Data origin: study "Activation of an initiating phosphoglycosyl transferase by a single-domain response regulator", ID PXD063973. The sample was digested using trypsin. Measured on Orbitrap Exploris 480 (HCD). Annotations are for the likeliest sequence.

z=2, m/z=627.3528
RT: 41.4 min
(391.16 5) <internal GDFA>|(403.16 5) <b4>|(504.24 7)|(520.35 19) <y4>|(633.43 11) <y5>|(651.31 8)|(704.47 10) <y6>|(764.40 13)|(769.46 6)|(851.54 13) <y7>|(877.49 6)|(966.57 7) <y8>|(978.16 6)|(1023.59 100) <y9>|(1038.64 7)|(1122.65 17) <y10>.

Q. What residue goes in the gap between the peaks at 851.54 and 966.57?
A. A residue mass of 115.03, that of aspartate (D), matches the observed gap of 115.03.

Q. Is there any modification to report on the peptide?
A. None.

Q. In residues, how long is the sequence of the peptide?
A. A total of 11 residues.

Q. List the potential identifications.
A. MVGDFAIFLLK
Chance of being right: 0.99

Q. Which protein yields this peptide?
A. Pyruvate carboxylase (pyc, Q1D5L2), residues 886 to 896.